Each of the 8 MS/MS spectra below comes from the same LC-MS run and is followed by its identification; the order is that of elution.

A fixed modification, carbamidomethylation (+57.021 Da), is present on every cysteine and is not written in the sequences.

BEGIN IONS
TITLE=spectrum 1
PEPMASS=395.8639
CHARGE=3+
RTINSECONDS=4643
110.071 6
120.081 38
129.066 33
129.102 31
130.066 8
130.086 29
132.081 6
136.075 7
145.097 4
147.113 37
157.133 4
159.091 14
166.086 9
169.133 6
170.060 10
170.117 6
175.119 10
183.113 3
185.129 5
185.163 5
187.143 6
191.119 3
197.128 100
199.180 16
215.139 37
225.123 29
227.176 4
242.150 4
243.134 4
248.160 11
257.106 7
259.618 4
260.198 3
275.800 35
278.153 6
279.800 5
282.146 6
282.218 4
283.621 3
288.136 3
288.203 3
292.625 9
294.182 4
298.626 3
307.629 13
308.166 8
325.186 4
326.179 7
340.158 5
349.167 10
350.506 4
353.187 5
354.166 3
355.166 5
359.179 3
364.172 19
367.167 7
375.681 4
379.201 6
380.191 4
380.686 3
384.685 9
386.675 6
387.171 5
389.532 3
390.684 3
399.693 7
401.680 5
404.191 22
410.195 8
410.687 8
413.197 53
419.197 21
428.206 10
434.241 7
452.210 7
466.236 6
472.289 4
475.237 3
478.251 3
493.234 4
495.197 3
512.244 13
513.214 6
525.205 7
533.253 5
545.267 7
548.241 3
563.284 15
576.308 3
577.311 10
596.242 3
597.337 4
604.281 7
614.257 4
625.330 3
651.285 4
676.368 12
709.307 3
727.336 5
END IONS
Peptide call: LM[Oxidation]RDM[Oxidation]KTMK
Confidence: fairly confident, 85%
Monoisotopic mass: 1184.5716 Da
Intensity explained: 23%
Backbone bonds with an ion: 3 of 8
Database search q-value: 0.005
Species: Mus musculus
Observed mass: 1184.570 Da
Identified fragments: 129.102 (y1-H2O), 130.086 (y1-NH3), 147.113 (y1), 197.128 (b2-CH4SO), 278.153 (y2), 379.201 (y3), 404.191 (b6^2+)

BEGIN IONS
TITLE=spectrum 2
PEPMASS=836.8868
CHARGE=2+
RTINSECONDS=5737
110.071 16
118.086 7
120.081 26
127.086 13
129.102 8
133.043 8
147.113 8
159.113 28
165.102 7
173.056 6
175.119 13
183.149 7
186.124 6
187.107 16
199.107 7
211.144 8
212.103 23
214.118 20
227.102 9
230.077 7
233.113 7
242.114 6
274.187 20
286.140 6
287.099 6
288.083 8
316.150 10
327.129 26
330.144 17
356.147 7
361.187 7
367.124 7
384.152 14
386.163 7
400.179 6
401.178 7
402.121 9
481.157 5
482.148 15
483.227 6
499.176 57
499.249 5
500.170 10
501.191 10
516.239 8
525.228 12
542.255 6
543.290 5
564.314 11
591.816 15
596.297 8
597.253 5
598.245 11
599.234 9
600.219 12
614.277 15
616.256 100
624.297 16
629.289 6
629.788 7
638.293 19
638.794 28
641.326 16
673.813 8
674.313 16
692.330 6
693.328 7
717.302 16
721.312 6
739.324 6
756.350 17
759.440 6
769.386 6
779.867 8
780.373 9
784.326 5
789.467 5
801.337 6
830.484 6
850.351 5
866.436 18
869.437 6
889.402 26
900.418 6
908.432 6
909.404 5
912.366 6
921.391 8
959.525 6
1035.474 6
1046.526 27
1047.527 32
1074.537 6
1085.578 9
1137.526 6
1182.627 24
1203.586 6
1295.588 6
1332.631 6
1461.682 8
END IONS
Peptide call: AALGDNVDISTPNDGDV
Confidence: confident, 99%
Monoisotopic mass: 1671.7588 Da
Intensity explained: 31%
Backbone bonds with an ion: 8 of 16
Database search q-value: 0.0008
Observed mass: 1671.759 Da
Identified fragments: 118.086 (y1), 233.113 (y2), 286.140 (int(LGD)), 287.099 (int(GDN)), 288.083 (int(DGD)), 316.150 (int(DIS)), 327.129 (int(PND)), 384.152 (int(PNDG)), 386.163 (int(GDNV)), 499.176 (int(PNDGD)), 501.191 (y5-H2O), 525.228 (b6-NH3), 542.255 (b6), 598.245 (y6-H2O), 599.234 (y6-NH3), 616.256 (y6), 624.297 (b7-NH3), 641.326 (b7), 717.302 (y7), 739.324 (b8-NH3), 756.350 (b8), 869.437 (b9)

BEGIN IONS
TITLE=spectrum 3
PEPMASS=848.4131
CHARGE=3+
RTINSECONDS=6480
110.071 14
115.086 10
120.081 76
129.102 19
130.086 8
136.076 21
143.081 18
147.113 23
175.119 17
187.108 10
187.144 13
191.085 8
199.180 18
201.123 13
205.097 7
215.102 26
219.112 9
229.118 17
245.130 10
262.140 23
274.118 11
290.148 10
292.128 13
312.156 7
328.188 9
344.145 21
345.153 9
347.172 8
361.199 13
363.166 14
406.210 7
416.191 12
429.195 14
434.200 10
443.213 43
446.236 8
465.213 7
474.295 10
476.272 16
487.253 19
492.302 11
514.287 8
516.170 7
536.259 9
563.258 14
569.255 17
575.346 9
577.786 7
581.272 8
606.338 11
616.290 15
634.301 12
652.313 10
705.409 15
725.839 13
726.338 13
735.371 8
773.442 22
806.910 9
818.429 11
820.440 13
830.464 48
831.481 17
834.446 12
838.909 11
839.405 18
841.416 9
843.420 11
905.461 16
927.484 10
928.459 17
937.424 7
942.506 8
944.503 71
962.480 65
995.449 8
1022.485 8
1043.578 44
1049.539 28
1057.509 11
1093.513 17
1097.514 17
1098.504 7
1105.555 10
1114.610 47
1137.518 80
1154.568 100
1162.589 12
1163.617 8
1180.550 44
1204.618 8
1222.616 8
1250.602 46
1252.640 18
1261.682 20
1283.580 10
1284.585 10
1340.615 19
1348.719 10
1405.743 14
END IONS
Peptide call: AAIVHNVDSDDLISMGSNDIDTLK
Confidence: confident, 99%
Monoisotopic mass: 2542.2221 Da
Intensity explained: 27%
Backbone bonds with an ion: 15 of 23
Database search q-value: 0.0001
Species: Mus musculus
Observed mass: 2542.217 Da
Identified fragments: 110.071 (Imm-H), 115.086 (a2), 129.102 (y1-H2O), 130.086 (y1-NH3), 143.081 (b2), 147.113 (y1), 344.145 (int(DDL)), 476.272 (y4), 492.302 (b5), 569.255 (b11^2+), 606.338 (b6), 705.409 (b7), 818.429 (y7), 820.440 (b8), 905.461 (y8), 962.480 (y9), 1022.485 (b10), 1093.513 (y10), 1137.518 (b11), 1180.550 (y11), 1250.602 (b12)
Probably co-isolated: AAFGSFAVNGPTTLVDK (2+, m/z 847.94): 262.140 (y2), 290.148 (b3), 347.172 (b4), 434.200 (b5), 474.295 (y4), 581.272 (b6), 652.313 (b7), 773.442 (y7), 830.464 (y8), 944.503 (y9), 1043.578 (y10), 1114.610 (y11), 1261.682 (y12), 1348.719 (y13)

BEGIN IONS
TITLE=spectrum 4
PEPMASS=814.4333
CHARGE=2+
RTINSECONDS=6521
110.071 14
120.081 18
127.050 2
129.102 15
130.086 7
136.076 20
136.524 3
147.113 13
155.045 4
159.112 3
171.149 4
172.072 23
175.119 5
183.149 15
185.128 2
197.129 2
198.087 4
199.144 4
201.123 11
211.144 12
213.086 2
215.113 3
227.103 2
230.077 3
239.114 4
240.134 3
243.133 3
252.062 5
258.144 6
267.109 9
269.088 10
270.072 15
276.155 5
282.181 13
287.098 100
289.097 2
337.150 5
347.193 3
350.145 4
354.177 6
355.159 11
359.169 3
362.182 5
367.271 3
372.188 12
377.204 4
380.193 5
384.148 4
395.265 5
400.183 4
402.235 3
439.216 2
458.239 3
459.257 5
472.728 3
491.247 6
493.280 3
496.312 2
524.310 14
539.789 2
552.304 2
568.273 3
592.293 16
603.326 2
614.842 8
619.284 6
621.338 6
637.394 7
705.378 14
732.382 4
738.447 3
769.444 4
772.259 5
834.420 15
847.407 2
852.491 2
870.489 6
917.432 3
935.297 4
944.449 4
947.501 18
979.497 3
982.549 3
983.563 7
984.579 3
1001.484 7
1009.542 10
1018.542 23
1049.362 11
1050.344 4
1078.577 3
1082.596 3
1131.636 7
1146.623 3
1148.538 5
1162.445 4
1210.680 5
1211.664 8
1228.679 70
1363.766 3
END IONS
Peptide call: GNDIPLALEITNTEK
Confidence: confident, 99%
Monoisotopic mass: 1626.8465 Da
Intensity explained: 59%
Backbone bonds with an ion: 13 of 14
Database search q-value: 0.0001
Species: Mus musculus
Observed mass: 1626.852 Da
Identified fragments: 129.102 (y1-H2O), 130.086 (y1-NH3), 147.113 (y1), 155.045 (b2-NH3), 172.072 (b2), 183.149 (int(IP-CO)), 185.128 (int(LA)), 211.144 (int(IP)), 230.077 (int(ND)), 243.133 (int(LE)), 258.144 (y2-H2O), 269.088 (b3-H2O), 270.072 (b3-NH3), 276.155 (y2), 282.181 (int(PLA)), 287.098 (b3), 372.188 (a4), 377.204 (y3), 395.265 (int(IPLA)), 400.183 (b4), 491.247 (y4), 524.310 (int(PLALE)), 592.293 (y5), 614.842 (y11^2+), 637.394 (int(PLALEI)), 705.378 (y6), 834.420 (y7), 947.501 (y8), 1018.542 (y9), 1131.636 (y10), 1228.679 (y11)
Probably co-isolated: DMHGDSEYNIMFGPDICGPGTK (3+, m/z 814.35): 402.235 (y4), 459.257 (y5), 619.284 (y6), 772.259 (b7), 944.449 (y9), 1049.362 (b9), 1148.538 (y11), 1162.445 (b10)

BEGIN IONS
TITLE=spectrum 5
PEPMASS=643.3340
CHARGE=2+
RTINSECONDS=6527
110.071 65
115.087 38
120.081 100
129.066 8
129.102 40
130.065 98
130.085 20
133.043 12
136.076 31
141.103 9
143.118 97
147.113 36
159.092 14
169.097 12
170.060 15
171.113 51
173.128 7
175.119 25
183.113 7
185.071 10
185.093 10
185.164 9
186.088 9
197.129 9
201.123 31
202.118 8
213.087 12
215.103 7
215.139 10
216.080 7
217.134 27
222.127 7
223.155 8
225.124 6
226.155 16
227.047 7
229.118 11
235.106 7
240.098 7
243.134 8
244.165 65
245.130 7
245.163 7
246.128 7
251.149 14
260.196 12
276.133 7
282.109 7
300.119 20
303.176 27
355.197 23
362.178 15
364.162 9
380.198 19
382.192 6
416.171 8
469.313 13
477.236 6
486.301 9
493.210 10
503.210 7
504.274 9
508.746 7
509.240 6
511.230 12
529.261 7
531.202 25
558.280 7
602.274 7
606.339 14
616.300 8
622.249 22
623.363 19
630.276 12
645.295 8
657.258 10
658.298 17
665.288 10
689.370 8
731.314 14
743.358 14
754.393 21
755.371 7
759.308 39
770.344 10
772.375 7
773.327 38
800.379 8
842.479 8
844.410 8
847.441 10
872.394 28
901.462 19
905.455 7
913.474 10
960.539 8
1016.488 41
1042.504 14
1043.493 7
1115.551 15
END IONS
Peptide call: GLVDFMHLEPK
Confidence: confident, 99%
Monoisotopic mass: 1284.6536 Da
Intensity explained: 44%
Backbone bonds with an ion: 9 of 10
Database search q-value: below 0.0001
Species: Mus musculus
Observed mass: 1284.653 Da
Identified fragments: 110.071 (Imm-H), 120.081 (Imm-F), 129.102 (y1-H2O), 130.085 (y1-NH3), 143.118 (a2), 147.113 (y1), 171.113 (b2), 226.155 (y2-H2O), 244.165 (y2), 303.176 (y5-H2O^2+), 355.197 (y3-H2O), 382.192 (int(MHL)), 486.301 (y4), 493.210 (int(VDFM)), 508.746 (y8^2+), 511.230 (int(MHLE)), 529.261 (int(FMHL)), 531.202 (int(DFMH)), 558.280 (y9^2+), 623.363 (y5), 645.295 (b6-H2O), 754.393 (y6), 800.379 (b7), 901.462 (y7), 913.474 (b8), 1016.488 (y8), 1042.504 (b9), 1115.551 (y9)

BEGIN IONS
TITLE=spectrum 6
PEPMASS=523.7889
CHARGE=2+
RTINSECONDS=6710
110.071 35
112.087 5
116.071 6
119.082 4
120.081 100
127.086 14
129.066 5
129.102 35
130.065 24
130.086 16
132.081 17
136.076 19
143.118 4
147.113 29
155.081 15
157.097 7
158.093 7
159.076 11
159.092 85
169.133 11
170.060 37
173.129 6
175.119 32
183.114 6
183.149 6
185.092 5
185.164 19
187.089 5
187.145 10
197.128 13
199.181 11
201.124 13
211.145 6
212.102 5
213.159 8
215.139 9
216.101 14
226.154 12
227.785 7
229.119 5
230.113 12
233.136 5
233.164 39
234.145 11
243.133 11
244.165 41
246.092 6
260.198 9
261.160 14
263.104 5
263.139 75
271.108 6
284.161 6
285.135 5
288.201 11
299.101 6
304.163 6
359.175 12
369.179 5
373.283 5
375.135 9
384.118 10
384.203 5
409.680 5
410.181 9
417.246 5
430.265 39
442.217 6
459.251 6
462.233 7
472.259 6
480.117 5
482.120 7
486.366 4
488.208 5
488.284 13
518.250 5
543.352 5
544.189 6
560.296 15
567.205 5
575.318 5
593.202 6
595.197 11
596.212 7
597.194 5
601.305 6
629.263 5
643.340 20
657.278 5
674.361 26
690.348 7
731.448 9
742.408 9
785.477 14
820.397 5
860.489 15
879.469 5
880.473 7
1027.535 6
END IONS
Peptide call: WEMNILIK
Confidence: fairly confident, 90%
Monoisotopic mass: 1045.5630 Da
Intensity explained: 17%
Backbone bonds with an ion: 6 of 7
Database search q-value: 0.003
Species: Mus musculus
Observed mass: 1045.563 Da
Identified fragments: 129.102 (y1-H2O), 130.086 (y1-NH3), 147.113 (y1), 159.092 (Imm-W), 260.198 (y2), 373.283 (y3), 486.366 (y4), 544.189 (b4-NH3), 657.278 (b5-NH3), 731.448 (y6), 860.489 (y7)

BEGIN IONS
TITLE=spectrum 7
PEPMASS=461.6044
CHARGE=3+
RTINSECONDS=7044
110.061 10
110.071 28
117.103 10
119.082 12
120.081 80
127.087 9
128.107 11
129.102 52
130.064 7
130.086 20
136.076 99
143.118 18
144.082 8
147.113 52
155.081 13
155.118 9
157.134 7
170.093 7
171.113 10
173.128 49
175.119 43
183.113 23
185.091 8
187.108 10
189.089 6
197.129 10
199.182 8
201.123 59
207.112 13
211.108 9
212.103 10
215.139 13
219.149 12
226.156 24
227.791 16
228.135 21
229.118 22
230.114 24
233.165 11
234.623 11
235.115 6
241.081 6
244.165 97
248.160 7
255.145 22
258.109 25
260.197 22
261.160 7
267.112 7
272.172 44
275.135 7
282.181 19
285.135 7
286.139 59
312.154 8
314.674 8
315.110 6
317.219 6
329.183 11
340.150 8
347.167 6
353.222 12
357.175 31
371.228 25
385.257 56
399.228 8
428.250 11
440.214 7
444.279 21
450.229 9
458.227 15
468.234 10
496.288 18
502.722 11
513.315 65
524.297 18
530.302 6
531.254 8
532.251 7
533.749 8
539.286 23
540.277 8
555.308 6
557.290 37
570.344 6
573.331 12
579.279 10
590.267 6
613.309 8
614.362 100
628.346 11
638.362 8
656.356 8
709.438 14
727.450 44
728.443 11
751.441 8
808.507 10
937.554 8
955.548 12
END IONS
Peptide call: VTVQEVLTQLPR
Confidence: confident, 99%
Monoisotopic mass: 1381.7929 Da
Intensity explained: 38%
Backbone bonds with an ion: 9 of 11
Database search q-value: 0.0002
Species: Mus musculus
Observed mass: 1381.791 Da
Identified fragments: 173.128 (a2), 175.119 (y1), 183.113 (b2-H2O), 201.123 (b2), 255.145 (y2-NH3), 272.172 (y2), 282.181 (b3-H2O), 329.183 (int(TVQ)), 357.175 (int(VQE)), 385.257 (y3), 428.250 (b4), 458.227 (int(TVQE)), 496.288 (y4-NH3), 513.315 (y4), 539.286 (b5-H2O), 557.290 (b5), 614.362 (y5), 638.362 (b6-H2O), 656.356 (b6), 709.438 (y6-H2O), 727.450 (y6), 751.441 (b7-H2O), 808.507 (y7-H2O), 937.554 (y8-H2O), 955.548 (y8)

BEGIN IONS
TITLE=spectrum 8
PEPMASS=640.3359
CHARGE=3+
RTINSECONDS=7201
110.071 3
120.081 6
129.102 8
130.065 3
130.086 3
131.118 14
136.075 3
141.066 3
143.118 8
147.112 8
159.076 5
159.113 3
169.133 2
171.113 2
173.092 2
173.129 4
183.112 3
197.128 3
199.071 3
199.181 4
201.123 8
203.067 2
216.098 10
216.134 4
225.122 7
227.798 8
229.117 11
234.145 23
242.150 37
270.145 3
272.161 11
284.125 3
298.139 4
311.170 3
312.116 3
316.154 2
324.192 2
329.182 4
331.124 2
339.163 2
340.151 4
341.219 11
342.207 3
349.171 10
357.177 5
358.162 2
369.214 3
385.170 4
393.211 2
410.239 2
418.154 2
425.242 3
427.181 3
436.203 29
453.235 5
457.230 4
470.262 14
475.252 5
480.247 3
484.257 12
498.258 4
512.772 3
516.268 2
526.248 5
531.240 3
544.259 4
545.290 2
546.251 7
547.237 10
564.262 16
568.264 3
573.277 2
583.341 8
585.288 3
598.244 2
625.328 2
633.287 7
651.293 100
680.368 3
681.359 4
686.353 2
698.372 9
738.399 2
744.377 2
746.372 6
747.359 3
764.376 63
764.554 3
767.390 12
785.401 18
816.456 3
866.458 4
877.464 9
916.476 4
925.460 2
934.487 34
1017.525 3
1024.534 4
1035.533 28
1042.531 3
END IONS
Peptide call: LQVELDSVTGLLSQSDSK
Confidence: confident, 99%
Monoisotopic mass: 1917.9895 Da
Intensity explained: 78%
Backbone bonds with an ion: 16 of 17
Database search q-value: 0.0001
Species: Mus musculus
Observed mass: 1917.986 Da
Identified fragments: 129.102 (y1-H2O), 130.086 (y1-NH3), 141.066 (int(TG-H2O)), 143.118 (int(GL-CO)), 147.112 (y1), 159.076 (int(TG)), 171.113 (int(GL)), 173.129 (int(VT-CO)), 183.112 (int(VT-H2O)), 201.123 (int(VT)), 203.067 (int(DS)), 216.098 (int(SQ)), 216.134 (y2-H2O), 225.122 (b2-NH3), 229.117 (int(VE)), 234.145 (y2), 242.150 (b2), 272.161 (int(TGL)), 311.170 (int(LSQ-H2O)), 324.192 (b3-NH3), 329.182 (int(LSQ)), 331.124 (int(QSD)), 340.151 (int(ELD-H2O)), 341.219 (b3), 349.171 (y3), 357.177 (int(QVE)), 358.162 (int(ELD)), 418.154 (int(SQSD)), 436.203 (y4), 453.235 (b4-NH3), 457.230 (int(VELD)), 470.262 (b4), 546.251 (y5-H2O), 547.237 (y5-NH3), 564.262 (y5), 583.341 (b5), 633.287 (y6-H2O), 651.293 (y6), 680.368 (b6-H2O), 698.372 (b6), 746.372 (y7-H2O), 747.359 (y7-NH3), 764.376 (y7), 767.390 (b7-H2O), 785.401 (b7), 866.458 (b8-H2O), 877.464 (y8), 916.476 (y9-H2O), 934.487 (y9), 1017.525 (y10-H2O), 1024.534 (b10-H2O), 1035.533 (y10), 1042.531 (b10)

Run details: The sample was taken from Mus musculus. Digestion of the proteins employed trypsin. MS instrument: Orbitrap Exploris 480 | fragmentation: HCD.